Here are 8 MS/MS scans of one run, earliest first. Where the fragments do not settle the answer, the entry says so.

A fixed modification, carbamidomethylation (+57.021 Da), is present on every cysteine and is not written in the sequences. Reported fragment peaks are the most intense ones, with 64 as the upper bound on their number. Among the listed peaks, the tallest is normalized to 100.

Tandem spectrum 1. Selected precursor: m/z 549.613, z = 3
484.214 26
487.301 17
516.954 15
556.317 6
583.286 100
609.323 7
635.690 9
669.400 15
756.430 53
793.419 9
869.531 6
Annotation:
b4+ 484.21
y4+ 487.30
parent-H3PO4+++ 516.95
y5-H3PO4+ 556.32
b5+ 583.29
y6-H3PO4+ 669.40
y7-H3PO4+ 756.43
b7+ 793.42
y8-H3PO4+ 869.53
Putative peptide: RPDDVPLSLS[Phospho]PSKR
Match confidence: 95%
Other possibilities: none in contention
Elemental formula: C67H116N21O25P; Protein's organism: Homo sapiens

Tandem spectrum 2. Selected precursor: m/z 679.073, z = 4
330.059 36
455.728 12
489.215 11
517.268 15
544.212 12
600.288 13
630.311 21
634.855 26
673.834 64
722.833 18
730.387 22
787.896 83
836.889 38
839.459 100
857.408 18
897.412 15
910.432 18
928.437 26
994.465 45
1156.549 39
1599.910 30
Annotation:
b10-H2O++ 455.73
y5+ 517.27
y13-H3PO4++ 673.83
y13++ 722.83
y14-H3PO4++ 730.39
y15-H3PO4++ 787.90
y15++ 836.89
y8+ 839.46
b9+ 857.41
b10-H2O+ 910.43
b10+ 928.44
b12+ 1156.55
Putative peptide: EKGPTTGEGALDLSDVHS[Phospho]PPKSPEGK
Match confidence: 75%
Other possibilities: EKGPTTGEGALDLS[Phospho]DVHSPPKSPEGK (prob. 15%)
These differ only in where the modification sits.
Protein's organism: Homo sapiens

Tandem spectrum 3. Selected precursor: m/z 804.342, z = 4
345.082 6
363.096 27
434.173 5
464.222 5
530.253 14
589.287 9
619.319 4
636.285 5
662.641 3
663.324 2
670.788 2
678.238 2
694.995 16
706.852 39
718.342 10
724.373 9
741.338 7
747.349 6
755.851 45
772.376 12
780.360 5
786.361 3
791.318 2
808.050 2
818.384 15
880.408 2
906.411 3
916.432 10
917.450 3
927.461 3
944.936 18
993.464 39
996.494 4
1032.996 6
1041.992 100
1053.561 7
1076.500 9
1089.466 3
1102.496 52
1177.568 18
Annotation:
b3-H2O+ 345.08
b3+ 363.10
y4+ 530.25
y9++ 589.29
y16+++ 662.64
b6+ 678.24
y17+++ 695.00
y12++ 786.36
b7+ 791.32
y6+ 818.38
y14++ 916.43
y7+ 917.45
y15++ 944.94
y16++ 993.46
y17-H2O++ 1033.00
y17++ 1041.99
y18-H3PO4++ 1076.50
y9+ 1177.57
Putative peptide: CSDVSELSSS[Phospho]PPGPYHQEPYVCKPEER
Match confidence: 85%
Other possibilities: CSDVSELS[Phospho]SSPPGPYHQEPYVCKPEER (prob. 5%)
These differ only in where the modification sits.
Elemental formula: C133H201N36O51PS2; Protein's organism: Homo sapiens

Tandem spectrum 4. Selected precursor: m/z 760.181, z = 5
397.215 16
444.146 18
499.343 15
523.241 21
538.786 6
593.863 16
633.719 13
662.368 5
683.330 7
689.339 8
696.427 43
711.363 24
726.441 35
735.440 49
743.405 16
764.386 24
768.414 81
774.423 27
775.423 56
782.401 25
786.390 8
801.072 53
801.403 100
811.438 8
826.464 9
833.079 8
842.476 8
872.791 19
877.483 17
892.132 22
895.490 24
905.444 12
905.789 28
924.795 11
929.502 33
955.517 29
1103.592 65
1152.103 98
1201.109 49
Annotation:
y10++ 593.86
y13-H3PO4++ 726.44
b8-H2O+ 764.39
y13++ 775.42
b8+ 782.40
y21+++ 801.07
y21+++ 13C 801.40
b9-H2O+ 877.48
b9+ 895.49
y24+++ 905.44
y17-H3PO4++ 955.52
y20-H3PO4++ 1103.59
y21++ 1201.11
Putative peptide: QLPALDGSLMGPESPPAQEEEAPVS[Phospho]PHKKPAPQKR
Match confidence: 90%
Other possibilities: none in contention
Elemental formula: C162H263N46O55PS; Protein's organism: Homo sapiens

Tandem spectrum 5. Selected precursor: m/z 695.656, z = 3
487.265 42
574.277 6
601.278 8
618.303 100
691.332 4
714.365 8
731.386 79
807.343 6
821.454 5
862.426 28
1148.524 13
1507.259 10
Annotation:
y4+ 487.27
y5-NH3+ 601.28
y5+ 618.30
y6-NH3+ 714.37
y6+ 731.39
y7+ 862.43
y10+ 1148.52
Putative peptide: LLSNS[Phospho]QTLGNDMLMNTPR
Match confidence: 35%
Other possibilities: LLS[Phospho]NSQTLGNDMLMNTPR (prob. 30%); LLSNSQT[Phospho]LGNDMLMNTPR (prob. 25%)
These differ only in where the modification sits.
Protein's organism: Homo sapiens

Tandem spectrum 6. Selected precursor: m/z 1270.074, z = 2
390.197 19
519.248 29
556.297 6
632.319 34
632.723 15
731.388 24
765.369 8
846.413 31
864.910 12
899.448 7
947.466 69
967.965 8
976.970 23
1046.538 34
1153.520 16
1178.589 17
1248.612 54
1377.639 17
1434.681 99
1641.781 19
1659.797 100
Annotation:
y3+ 390.20
y4+ 519.25
y5+ 632.32
y6+ 731.39
y7+ 846.41
y16-H3PO4++ 864.91
y8+ 947.47
y9+ 1046.54
y11+ 1248.61
y12+ 1377.64
y13+ 1434.68
y15-H2O+ 1641.78
y15+ 1659.80
Putative peptide: MVIQGPSS[Phospho]PQGEAMVTDVLEDQK
Match confidence: 95%
Other possibilities: none in contention
Elemental formula: C103H172N27O41PS2; Protein's organism: Homo sapiens

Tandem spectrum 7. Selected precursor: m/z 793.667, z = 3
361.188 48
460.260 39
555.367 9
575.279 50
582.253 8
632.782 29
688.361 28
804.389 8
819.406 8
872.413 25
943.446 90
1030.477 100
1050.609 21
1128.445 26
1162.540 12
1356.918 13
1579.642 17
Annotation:
y3+ 361.19
y4+ 460.26
y5+ 575.28
y6+ 688.36
y8-H3PO4+ 872.41
y9-H3PO4+ 943.45
y10-H3PO4+ 1030.48
y10+ 1128.45
Putative peptide: SQSSSLLDMGNMSAS[Phospho]DLDVADR
Match confidence: 90%
Other possibilities: none in contention
Elemental formula: C90H152N27O42PS2; Protein's organism: Homo sapiens

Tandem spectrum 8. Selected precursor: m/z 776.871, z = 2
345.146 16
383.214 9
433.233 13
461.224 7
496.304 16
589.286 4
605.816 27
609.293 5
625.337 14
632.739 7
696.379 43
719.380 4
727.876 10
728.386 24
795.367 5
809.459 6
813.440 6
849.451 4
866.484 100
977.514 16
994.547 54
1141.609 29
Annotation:
y3+ 383.21
b4-H3PO4+ 461.22
y4+ 496.30
b5-H3PO4+ 589.29
y11-H3PO4++ 605.82
y5+ 625.34
y6+ 696.38
parent-H3PO4++ 727.88
y7+ 809.46
y8-NH3+ 849.45
y8+ 866.48
y9-NH3+ 977.51
y9+ 994.55
y10+ 1141.61
Putative peptide: MLS[Phospho]FQGLAELAHR
Match confidence: 99%
Other possibilities: none in contention
Elemental formula: C65H106N19O21PS; Protein's organism: Homo sapiens

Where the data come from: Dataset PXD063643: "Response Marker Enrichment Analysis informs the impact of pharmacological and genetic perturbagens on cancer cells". The biological material was derived from Homo sapiens. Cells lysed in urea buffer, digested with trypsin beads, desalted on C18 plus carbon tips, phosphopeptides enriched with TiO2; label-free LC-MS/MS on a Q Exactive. Experimental condition: strain: HL-60; material: acute myeloid leukaemia cell line cells; health: acute myeloid leukaemia; treatment: cytarabine; dose: 2 µM; time: 2 h; extract: phosphopeptide enrichment (TiO2). The enzyme used for digestion was trypsin. Data were collected on Q Exactive.